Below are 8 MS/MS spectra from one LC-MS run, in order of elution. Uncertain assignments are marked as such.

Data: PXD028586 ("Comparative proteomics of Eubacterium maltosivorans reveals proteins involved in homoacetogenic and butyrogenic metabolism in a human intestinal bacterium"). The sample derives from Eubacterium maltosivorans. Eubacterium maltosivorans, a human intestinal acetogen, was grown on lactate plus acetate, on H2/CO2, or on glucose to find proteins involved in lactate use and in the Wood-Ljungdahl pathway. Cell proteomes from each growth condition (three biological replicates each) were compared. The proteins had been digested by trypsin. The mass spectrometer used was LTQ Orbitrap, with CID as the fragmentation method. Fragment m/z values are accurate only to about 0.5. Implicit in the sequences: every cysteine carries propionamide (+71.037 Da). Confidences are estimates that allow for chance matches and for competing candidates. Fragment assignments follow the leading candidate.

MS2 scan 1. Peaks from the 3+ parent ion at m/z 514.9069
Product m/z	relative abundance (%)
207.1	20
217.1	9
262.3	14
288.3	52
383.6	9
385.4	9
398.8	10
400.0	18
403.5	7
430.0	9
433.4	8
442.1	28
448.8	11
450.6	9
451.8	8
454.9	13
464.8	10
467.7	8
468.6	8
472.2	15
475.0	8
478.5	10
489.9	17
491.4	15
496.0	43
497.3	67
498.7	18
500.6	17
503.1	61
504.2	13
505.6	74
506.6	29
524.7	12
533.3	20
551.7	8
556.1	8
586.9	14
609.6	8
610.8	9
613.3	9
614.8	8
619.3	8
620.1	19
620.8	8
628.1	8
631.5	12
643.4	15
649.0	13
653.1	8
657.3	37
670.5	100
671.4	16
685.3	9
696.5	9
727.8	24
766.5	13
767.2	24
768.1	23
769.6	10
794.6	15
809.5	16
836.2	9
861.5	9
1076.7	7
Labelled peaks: y11++ 670.5, y8++ 505.6, y2+ 288.3, b5+ 533.3, y7++ 448.8, y10++ 613.3, b8+ 861.5, b11++ 628.1, y9++ 556.1
Interpretation: SDNDTIKSYDDLR selected as M+1
Confidence in the match: 0.99
Elemental formula: C63H100N18O27
Explained intensity: 25%
Cleavages seen: 7 of 12
From protein: Glutamine ABC transporter substrate-binding protein (CPZ25_009665, A0A2A5TCN8)
Organism: Eubacterium maltosivorans

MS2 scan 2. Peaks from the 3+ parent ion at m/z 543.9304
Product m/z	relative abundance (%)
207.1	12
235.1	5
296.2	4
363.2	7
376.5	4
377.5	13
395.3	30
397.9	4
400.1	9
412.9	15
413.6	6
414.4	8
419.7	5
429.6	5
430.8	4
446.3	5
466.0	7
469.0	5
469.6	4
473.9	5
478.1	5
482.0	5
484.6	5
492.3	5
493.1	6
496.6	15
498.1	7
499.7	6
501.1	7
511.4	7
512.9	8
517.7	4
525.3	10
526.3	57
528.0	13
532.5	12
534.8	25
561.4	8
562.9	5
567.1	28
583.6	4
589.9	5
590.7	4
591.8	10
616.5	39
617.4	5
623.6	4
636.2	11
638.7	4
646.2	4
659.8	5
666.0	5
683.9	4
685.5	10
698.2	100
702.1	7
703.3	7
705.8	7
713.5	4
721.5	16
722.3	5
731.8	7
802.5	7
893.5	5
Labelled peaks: nothing assigned
Interpretation: no confident match

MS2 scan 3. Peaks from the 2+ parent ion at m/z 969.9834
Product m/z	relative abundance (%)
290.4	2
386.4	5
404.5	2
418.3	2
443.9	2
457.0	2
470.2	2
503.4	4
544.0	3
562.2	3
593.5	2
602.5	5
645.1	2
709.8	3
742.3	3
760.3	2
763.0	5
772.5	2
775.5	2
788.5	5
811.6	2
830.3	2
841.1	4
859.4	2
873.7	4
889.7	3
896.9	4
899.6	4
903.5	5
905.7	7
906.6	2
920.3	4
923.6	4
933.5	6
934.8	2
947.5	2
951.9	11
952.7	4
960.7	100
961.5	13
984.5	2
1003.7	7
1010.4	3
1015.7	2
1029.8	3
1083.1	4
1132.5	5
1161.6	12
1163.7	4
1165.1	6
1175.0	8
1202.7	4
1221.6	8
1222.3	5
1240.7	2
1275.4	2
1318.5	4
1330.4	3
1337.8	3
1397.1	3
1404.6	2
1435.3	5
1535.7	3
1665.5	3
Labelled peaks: prec-H2O++ 960.7, y10+ 1161.6, b10+ 1221.6, y7+ 788.5, y5+ 602.5, b9-H2O+ 1132.5, y3-H2O+ 386.4, y4+ 503.4, b6-NH3+ 760.3
Interpretation: EYLKENPEFADVVEQK selected as M+1
Confidence in the match: 0.99
Elemental formula: C87H132N20O30
Explained intensity: 42%
Cleavages seen: 5 of 15
From protein: Protein RecA (recA, A0A4P9C4Q8)
Organism: Eubacterium maltosivorans

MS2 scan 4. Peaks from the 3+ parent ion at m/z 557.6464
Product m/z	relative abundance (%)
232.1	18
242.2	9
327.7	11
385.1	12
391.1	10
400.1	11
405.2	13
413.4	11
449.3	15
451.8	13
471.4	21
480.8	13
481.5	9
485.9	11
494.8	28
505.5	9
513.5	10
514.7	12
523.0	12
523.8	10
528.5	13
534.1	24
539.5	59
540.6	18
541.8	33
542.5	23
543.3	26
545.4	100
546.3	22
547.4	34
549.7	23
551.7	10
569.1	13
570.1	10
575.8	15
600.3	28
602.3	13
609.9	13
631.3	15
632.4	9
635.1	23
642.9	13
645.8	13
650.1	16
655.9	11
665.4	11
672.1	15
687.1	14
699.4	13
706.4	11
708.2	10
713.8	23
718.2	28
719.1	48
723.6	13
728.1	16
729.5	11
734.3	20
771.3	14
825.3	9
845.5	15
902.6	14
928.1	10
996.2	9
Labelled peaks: b11-H2O++ 541.8, y9++ 494.8, y4+ 471.4, b8+ 845.5, b9+ 902.6, b9++ 451.8, b7-NH3+ or y12++ 665.4, y8++ 413.4, y2-H2O+ 242.2
Interpretation: GQGVQVIYGPTVPNIK selected as M+1
Confidence in the match: 0.70
Other possibilities: other (0.30)

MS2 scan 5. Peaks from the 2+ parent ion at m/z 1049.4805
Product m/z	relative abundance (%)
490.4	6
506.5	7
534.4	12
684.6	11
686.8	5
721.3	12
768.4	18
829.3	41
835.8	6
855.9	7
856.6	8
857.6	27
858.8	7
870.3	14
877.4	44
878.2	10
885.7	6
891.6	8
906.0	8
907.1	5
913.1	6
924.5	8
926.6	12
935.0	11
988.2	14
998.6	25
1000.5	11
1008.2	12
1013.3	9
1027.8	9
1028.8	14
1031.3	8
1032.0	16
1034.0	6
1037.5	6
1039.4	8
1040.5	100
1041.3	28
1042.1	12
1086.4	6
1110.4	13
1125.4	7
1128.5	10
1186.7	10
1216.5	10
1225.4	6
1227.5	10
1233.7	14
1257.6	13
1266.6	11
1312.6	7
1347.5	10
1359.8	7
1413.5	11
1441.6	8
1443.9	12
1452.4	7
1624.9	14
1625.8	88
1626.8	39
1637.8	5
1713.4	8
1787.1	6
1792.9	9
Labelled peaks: y14+ 1625.8, y15++ 877.4, y14+ 13C 1626.8, y8+ 998.6, y6+ 768.4, b8+ 870.3, y12+ 1413.5, b6+ 684.6, a11+ 1186.7, y10+ 1227.5, b12-NH3+ 1312.6, y4+ 506.5
Interpretation: IMVKPDSVNDDDMMMLSR selected as M+1
Confidence in the match: 0.90
Elemental formula: C85H145N23O30S4
Explained intensity: 31%
Cleavages seen: 7 of 17
From protein: Ribonuclease Y (rny, A0A4V1GLX5)
Organism: Eubacterium maltosivorans

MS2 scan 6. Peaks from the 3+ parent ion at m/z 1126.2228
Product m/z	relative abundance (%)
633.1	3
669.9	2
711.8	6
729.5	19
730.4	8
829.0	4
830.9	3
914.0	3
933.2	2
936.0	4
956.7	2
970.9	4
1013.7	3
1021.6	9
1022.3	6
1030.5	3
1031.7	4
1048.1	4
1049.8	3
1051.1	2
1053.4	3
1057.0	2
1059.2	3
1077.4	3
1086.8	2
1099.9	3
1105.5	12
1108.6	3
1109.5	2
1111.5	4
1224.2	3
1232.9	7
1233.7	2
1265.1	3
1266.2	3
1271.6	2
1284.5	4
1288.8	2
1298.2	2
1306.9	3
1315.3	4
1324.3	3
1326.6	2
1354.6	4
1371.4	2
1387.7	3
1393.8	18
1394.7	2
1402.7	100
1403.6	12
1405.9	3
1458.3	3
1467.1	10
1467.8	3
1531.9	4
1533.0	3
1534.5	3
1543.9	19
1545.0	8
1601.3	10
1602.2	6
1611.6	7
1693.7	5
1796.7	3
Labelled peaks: y6+ 729.5, b27++ 1543.9, y12+ 1393.8, b28++ 1601.3, y26+++ 1021.6, y6+ 13C 730.4, y14+ 1693.7, y26++ 1531.9, b23++ 1324.3, y9+ 1030.5, y12+ 13C 1394.7
Interpretation: ALEMKPLETQENQVANWEYATTVPVKDDR selected as M+1
Confidence in the match: 0.55
Other possibilities: ALEMKPLETQ(deam)ENQVANWEYATTVPVKDDR (0.25); other (0.20)
A deamidated peptide is hard to tell from a heavier isotope of the unmodified one.

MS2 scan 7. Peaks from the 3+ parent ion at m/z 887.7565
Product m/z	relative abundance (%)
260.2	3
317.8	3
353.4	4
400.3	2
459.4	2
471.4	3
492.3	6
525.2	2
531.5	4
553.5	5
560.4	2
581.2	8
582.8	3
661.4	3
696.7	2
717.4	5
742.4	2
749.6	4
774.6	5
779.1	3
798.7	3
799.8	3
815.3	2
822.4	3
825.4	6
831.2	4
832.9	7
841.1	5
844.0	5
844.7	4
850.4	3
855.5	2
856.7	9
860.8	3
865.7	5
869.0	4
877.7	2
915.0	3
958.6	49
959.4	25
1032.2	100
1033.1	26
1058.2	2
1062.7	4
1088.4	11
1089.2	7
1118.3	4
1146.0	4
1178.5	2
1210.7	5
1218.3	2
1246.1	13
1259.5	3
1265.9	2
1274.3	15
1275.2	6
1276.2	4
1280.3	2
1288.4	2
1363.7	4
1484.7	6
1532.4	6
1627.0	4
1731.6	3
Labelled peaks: y18++ 1032.2, y17++ 958.6, y23++ 1274.3, y22++ 1246.1, y19++ 1088.4, y15++ 856.7, b6-H2O+ 581.2, y21++ 1210.7, y20++ 1146.0, y14++ 799.8, b11+ 1178.5, y13++ 742.4
Interpretation: IGAEN(deam)IFGFLDYSDQISGSDRNNK
Confidence in the match: 0.45
Other possibilities: IGAENIFGFLDYSDQ(deam)ISGSDRNNK (0.15); IGAENIFGFLDYSDQISGSDRNNK selected as M+1 (0.10); IGAENIFGFLDYSDQISGSDRN(deam)NK (0.10); other (0.20)
From protein: Carbon monoxide dehydrogenase (CPZ25_018710, A0A4P9CC58)
Organism: Eubacterium maltosivorans

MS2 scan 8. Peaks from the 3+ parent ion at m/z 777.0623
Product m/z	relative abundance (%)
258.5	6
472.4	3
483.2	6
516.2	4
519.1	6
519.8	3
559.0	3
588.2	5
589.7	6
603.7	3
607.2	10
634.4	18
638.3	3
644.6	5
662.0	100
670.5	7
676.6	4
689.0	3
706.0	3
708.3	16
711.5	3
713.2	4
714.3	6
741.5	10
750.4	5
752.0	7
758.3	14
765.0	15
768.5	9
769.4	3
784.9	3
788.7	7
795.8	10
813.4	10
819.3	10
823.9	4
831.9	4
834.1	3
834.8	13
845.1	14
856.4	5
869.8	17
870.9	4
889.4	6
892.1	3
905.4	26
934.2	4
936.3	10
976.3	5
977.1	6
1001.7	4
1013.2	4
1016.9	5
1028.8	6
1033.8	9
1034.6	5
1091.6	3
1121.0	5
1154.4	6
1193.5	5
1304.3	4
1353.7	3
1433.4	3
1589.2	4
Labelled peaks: b18++ 905.4, b17++ 869.8, b16++ 834.8, b12++ 607.2, y20++ 1033.8, y4+ 519.1, y9+ 1001.7, b21++ 1091.6, y13-H2O+ 1353.7, b15++ 784.9, y10++ 559.0
Interpretation: VYNPDPAVTALADQLVAANEEK selected as M+1
Confidence in the match: 0.85
Other possibilities: VYNPDPAVTALADQLVAAN(deam)EEK (0.05)
A deamidated peptide is hard to tell from a heavier isotope of the unmodified one.
Elemental formula: C102H162N26O36
Explained intensity: 19%
Cleavages seen: 8 of 21
From protein: Bifunctional metallophosphatase/5'-nucleotidase (CPZ25_017185, A0A4P9CBG0)
Organism: Eubacterium maltosivorans